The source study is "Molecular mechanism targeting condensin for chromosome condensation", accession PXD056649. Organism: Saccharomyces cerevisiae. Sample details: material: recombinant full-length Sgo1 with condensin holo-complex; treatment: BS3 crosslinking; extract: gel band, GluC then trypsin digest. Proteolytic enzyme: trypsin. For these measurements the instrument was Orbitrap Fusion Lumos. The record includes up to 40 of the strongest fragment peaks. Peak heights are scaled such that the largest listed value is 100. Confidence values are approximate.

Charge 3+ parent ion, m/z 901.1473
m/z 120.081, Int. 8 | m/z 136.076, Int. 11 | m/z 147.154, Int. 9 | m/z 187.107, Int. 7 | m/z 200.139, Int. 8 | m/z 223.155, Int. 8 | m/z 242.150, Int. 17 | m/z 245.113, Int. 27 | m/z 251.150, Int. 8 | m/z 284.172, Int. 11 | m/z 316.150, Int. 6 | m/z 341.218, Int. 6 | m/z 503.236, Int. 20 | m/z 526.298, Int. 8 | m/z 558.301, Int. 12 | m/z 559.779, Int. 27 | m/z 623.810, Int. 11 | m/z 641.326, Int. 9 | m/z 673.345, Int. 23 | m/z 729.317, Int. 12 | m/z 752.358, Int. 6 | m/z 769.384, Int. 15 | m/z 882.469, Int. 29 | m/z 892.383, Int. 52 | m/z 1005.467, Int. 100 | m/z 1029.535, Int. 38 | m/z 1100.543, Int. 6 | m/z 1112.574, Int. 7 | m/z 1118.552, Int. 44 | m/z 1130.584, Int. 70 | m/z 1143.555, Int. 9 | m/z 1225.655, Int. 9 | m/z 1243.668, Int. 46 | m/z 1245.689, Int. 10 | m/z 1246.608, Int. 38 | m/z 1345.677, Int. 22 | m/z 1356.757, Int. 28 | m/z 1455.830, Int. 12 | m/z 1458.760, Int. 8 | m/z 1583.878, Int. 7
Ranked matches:
1. HLEEYGYLIQVLLTFLQDELHK - high, 99%
Molecular formula: C127H193N29O36
Theoretical neutral mass: 2700.4163 Da
Error: +1.4 ppm
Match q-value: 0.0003
From protein: Condensin complex subunit 1 (YCS4, Q06156)
Order taken from the database: H1-L2, E3-G6, E19-L20, H21-K22
Interpreted peaks: 1005.467 (b8), 1130.584 (y9), 892.383 (b7), 1243.668 (y10), 1118.552 (b9), 1246.608 (b10), 1029.535 (y8), 882.469 (y7), 1356.757 (y11), 559.779 (b9++), 673.345 (b11++), 1345.677 (b11), 503.236 (b8++), 242.150 (IQ internal), 769.384 (y6), 729.317 (b6), 1455.830 (y12), 623.810 (b10++), 136.076 (Y immonium), 284.172 (y2), 641.326 (y5), 1225.655 (y10-H2O), 120.081 (F immonium), 251.150 (b2), 1458.760 (b12), 223.155 (a2), 526.298 (y4), 1583.878 (y13), 1112.574 (y9-H2O), 752.358 (y6-NH3), 1100.543 (b9-H2O), 341.218 (IQV internal)